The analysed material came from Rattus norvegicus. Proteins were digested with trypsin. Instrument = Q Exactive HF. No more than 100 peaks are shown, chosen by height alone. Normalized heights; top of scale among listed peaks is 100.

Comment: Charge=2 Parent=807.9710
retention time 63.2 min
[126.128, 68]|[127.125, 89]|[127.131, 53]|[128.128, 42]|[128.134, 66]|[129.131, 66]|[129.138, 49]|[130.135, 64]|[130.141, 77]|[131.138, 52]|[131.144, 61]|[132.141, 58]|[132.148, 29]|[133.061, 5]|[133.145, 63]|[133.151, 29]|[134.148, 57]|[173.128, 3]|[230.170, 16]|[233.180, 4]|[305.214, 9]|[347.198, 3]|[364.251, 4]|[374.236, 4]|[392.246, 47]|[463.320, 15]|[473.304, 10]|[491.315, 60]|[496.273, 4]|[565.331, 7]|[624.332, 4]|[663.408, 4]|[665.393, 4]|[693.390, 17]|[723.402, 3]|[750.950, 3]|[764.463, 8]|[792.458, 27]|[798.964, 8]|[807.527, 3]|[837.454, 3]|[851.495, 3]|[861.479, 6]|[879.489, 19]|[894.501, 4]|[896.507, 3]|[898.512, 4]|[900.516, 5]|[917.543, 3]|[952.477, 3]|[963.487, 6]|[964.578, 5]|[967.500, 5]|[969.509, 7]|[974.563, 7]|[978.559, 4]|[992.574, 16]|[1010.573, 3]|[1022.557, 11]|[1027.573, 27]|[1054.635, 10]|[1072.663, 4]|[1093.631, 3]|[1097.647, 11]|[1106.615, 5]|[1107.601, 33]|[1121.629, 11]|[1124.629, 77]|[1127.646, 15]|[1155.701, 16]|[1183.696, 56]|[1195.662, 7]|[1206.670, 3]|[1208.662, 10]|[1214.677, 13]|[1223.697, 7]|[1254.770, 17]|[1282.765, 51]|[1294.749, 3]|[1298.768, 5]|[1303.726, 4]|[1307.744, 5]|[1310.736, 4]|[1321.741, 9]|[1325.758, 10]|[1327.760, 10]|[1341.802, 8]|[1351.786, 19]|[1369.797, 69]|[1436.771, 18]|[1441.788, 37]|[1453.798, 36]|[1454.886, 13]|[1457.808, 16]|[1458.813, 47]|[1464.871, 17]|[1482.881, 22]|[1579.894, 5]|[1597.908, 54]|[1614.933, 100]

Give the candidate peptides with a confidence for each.
(+304.21)-SVNPYLQ(+0.98)GK(+304.21)
Est. probability: 98%

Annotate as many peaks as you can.
1614.933  p
127.125  reporter
130.141  reporter
1124.629  y7
126.128  reporter
128.134  reporter
129.131  reporter
130.135  reporter
133.145  reporter
131.144  reporter
491.315  b2
132.141  reporter
134.148  reporter
127.131  reporter
131.138  reporter
129.138  reporter
392.246  b1
128.128  reporter
1107.601  b7
132.148  reporter
133.151  reporter
463.320  a2
473.304  b2-H2O
305.214  tag ion
798.964  p-H2O^2
1223.697  y8
364.251  a1
978.559  b6
1206.670  y8-NH3
896.507  y5-NH3

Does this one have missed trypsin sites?
There are none.